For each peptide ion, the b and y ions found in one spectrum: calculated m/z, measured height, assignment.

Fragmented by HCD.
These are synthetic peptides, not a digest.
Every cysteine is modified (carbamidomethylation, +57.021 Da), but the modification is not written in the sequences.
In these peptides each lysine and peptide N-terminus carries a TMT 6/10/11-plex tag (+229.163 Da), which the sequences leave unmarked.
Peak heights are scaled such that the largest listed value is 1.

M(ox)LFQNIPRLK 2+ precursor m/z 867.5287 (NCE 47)
BEGIN PEAKS
mz:376.276 int:1.000 = y1
mz:377.206 int:0.262 = b1
mz:489.360 int:0.672 = y2
mz:490.290 int:0.066 = b2
mz:645.461 int:0.049 = y3
mz:742.514 int:0.541 = y4
mz:855.598 int:0.098 = y5
mz:969.641 int:0.115 = y6
mz:1097.699 int:0.066 = y7
mz:1244.768 int:0.148 = y8
mz:1357.852 int:0.115 = y9
END PEAKS

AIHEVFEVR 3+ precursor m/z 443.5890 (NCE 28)
BEGIN PEAKS
mz:175.119 int:0.100 = y1
mz:274.187 int:0.380 = y2
mz:275.653 int:0.030 = y4 2+
mz:276.179 int:0.810 = b3 2+
mz:301.207 int:0.100 = b1
mz:325.187 int:0.010 = y5 2+
mz:340.700 int:1.000 = b4 2+
mz:390.234 int:0.280 = b5 2+
mz:403.230 int:0.110 = y3
mz:414.291 int:0.630 = b2
mz:458.238 int:0.040 = y7 2+
mz:463.768 int:0.060 = b6 2+
mz:514.780 int:0.010 = y8 2+
mz:528.290 int:0.110 = b7 2+
mz:550.298 int:0.620 = y4
mz:551.350 int:0.200 = b3
mz:577.824 int:0.010 = b8 2+
mz:649.367 int:0.480 = y5
mz:680.393 int:0.080 = b4
mz:778.409 int:0.340 = y6
END PEAKS

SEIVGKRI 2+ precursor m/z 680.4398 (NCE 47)
BEGIN PEAKS
mz:288.203 int:0.110 = y2
mz:317.202 int:0.300 = b1
mz:401.279 int:0.080 = y5 2+
mz:446.245 int:1.000 = b2
mz:536.842 int:0.030 = b6 2+
mz:559.329 int:0.610 = b3
mz:658.397 int:0.270 = b4
mz:702.482 int:0.080 = y4
mz:715.419 int:0.120 = b5
mz:801.551 int:0.180 = y5
mz:914.635 int:0.040 = y6
mz:1043.677 int:0.050 = y7
END PEAKS

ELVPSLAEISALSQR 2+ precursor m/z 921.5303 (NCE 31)
BEGIN PEAKS
mz:175.119 int:0.050 = y1
mz:359.213 int:0.200 = b1
mz:390.210 int:0.020 = y3
mz:472.297 int:0.400 = b2
mz:571.365 int:0.930 = b3
mz:574.331 int:0.010 = y5
mz:636.351 int:0.030 = y12 2+
mz:661.363 int:0.050 = y6
mz:668.418 int:0.010 = b4
mz:755.450 int:0.020 = b5
mz:774.447 int:0.080 = y7
mz:868.534 int:0.040 = b6
mz:903.489 int:0.040 = y8
mz:939.571 int:0.040 = b7
mz:974.527 int:0.060 = y9
mz:1068.614 int:0.060 = b8
mz:1087.611 int:0.020 = y10
mz:1174.643 int:0.040 = y11
mz:1181.698 int:0.030 = b9
mz:1268.730 int:0.020 = b10
mz:1271.695 int:1.000 = y12
mz:1339.767 int:0.020 = b11
mz:1370.764 int:0.120 = y13
mz:1452.851 int:0.020 = b12
mz:1483.848 int:0.110 = y14
mz:1667.942 int:0.010 = b14
END PEAKS

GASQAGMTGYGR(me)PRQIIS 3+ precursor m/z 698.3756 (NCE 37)
BEGIN PEAKS
mz:106.050 int:0.050 = y1
mz:219.134 int:0.110 = y2
mz:287.192 int:0.100 = b1
mz:358.229 int:0.170 = b2
mz:445.261 int:0.150 = b3
mz:470.788 int:0.030 = y8 2+
mz:573.319 int:0.480 = b4
mz:580.830 int:0.050 = y10 2+
mz:644.357 int:0.270 = b5
mz:690.848 int:0.180 = b12 2+
mz:701.378 int:1.000 = b6
mz:713.430 int:0.420 = y6
mz:725.385 int:0.050 = y13 2+
mz:739.375 int:0.050 = b13 2+
mz:760.904 int:0.050 = y14 2+
mz:817.425 int:0.030 = b14 2+
mz:824.933 int:0.040 = y15 2+
mz:832.418 int:0.250 = b7
mz:868.449 int:0.070 = y16 2+
mz:903.968 int:0.080 = y17 2+
mz:933.466 int:0.190 = b8
mz:937.996 int:0.050 = b16 2+
mz:990.488 int:0.140 = b9
END PEAKS